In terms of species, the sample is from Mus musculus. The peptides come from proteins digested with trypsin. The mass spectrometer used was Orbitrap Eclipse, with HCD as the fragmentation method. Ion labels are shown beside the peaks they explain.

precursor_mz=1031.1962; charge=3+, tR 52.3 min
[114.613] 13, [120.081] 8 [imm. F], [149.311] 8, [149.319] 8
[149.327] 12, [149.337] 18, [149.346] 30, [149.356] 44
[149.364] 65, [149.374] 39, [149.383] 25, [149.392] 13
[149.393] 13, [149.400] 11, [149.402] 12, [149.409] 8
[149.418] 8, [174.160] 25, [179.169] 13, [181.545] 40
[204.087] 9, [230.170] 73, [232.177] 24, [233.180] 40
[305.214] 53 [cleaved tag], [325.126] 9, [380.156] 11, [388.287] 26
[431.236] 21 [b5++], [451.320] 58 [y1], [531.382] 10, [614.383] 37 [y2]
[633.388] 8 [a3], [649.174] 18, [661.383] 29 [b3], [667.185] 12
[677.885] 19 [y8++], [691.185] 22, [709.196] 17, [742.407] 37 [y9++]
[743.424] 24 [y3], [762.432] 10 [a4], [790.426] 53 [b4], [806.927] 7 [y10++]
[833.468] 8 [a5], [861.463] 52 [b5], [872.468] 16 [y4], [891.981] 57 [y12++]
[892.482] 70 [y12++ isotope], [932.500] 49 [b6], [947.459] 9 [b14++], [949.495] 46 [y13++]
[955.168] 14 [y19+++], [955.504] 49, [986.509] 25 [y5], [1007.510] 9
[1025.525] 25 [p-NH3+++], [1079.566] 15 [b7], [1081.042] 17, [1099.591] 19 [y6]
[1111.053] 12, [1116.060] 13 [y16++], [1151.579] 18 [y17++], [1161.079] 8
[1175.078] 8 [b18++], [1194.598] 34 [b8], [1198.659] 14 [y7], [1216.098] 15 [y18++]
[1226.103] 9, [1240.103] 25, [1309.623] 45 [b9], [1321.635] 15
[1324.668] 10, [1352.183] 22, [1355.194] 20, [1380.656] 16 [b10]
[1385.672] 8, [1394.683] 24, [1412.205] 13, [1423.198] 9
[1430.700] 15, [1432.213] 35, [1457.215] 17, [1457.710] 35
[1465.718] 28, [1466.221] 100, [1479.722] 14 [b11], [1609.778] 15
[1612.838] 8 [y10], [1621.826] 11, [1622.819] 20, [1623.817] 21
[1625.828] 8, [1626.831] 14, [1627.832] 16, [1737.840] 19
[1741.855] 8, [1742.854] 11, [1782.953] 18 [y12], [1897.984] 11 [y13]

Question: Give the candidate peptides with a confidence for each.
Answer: [+42.0106]-ADK[+304.2071]EAAFDDAVEERVINEEYK[+304.2071]
Reliability: 99%